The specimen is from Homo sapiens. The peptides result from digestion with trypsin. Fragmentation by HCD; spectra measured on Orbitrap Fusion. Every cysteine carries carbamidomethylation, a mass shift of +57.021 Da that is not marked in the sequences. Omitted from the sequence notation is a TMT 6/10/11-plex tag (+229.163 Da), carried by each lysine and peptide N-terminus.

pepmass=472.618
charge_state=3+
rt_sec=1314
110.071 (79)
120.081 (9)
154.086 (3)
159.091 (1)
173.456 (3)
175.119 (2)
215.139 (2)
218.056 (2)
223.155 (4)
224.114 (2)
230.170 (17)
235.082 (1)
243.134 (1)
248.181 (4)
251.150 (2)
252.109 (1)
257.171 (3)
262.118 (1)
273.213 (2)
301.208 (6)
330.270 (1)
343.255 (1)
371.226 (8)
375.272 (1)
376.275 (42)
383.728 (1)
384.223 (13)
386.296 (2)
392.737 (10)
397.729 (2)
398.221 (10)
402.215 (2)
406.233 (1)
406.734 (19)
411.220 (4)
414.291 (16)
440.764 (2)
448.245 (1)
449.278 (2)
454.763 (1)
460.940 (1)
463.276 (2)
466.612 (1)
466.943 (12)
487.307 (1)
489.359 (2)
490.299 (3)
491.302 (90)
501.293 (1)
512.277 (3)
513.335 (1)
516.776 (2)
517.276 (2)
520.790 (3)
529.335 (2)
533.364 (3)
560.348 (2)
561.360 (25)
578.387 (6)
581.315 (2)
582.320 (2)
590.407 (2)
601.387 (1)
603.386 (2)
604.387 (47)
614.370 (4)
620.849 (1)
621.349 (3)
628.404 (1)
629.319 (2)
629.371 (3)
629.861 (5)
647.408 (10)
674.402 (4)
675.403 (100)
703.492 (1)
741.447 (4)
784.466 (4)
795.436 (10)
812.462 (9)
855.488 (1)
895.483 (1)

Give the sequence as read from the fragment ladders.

The precursor's neutral mass is 1414.832 Da, given m/z 472.618 and charge 3+.

y series | from C-terminus | start H2O + H+ (19.018):
y1 376.275: +357.257 = K(+229.16)
y2 491.302: +115.027 = D
y3 604.387: +113.085 = L/I
y4 741.447: +137.060 = H
y5 855.488: +114.041 = N
MH+ - last y ion: 560.35 = an unread stretch

For the b series, read from the N-terminus and start from a proton (1.007):
b1 301.208: +300.201 = A with the terminal +229.16
b2 414.291: +113.083 = L/I
b3 561.360: +147.069 = F
b4 675.403: +114.043 = N
b5 812.462: +137.059 = H
Subtracting water and the last b ion from MH+: 585.37 = an unread stretch

The peptide that matches is ALFNHIDK, with a calculated mass of 1414.834 Da. Caveat: nothing in these steps tells L from I.

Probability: 0.99
What each peak is:
- 376.275: y1
- 491.302: y2
- 604.387: y3
- 741.447: y4
- 371.226: y4++
- 855.488: y5
- 301.208: b1
- 414.291: b2
- 561.360: b3
- 675.403: b4
- 812.462: b5
- 406.734: b5++
- 463.276: b6++
- 520.790: b7++
- 795.436: b5-NH3
- 397.729: b5-H2O++
- 398.221: b5-NH3++
- 454.763: b6-NH3++
- 512.277: b7-NH3++
- 273.213: a1
- 386.296: a2
- 533.364: a3
- 647.408: a4
- 784.466: a5
- 466.612: prec-H2O+++
- 466.943: prec-NH3+++
- 223.155: int. HI-CO
- 224.114: int. NH-CO
- 251.150: int. HI
- 252.109: int. NH
- 262.118: int. FN
- 110.071: immonium H
- 120.081: immonium F
- 230.170: whole tag